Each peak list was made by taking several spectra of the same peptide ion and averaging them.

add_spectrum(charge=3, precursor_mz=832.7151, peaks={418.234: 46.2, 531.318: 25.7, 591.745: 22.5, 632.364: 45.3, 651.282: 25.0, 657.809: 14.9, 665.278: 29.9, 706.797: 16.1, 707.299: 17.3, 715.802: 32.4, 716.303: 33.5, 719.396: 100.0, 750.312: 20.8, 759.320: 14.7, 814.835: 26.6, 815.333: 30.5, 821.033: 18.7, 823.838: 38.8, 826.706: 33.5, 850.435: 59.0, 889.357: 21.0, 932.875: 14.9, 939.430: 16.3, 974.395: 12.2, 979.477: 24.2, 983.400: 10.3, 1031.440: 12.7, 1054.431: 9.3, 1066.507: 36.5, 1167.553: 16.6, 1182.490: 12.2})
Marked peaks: y4 (418.23), y5 (531.32), b10(2+) (591.75), y6 (632.36), y12(2+) (657.81), b11(2+) (665.28), b12-H2O(2+) (706.80), b12-H2O(2+) 13C (707.30), b12(2+) (715.80), b12(2+) 13C (716.30), y7 (719.40), b13-H2O(2+) (750.31), b13(2+) (759.32), b14-H2O(2+) (814.84), b14-NH3(2+) (815.33), b14(2+) (823.84), prec-H2O(3+) (826.71), y8 (850.44), b15(2+) (889.36), b16(2+) (932.88), b17-H2O(2+) (974.40), y9 (979.48), b17(2+) (983.40), b9 (1054.43), y10 (1066.51), y11 (1167.55), b10 (1182.49)
Peptide call: LQDTQHSEDQFTSEMSTLGSVR (0.99)
Modified residues: none | Explained intensity: 91% | Bond coverage: 10 of 21 | Order taken from the database: L1-D9, G19-R22

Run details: The origin of the sample is Zea mays. Which fragmentation method? CID.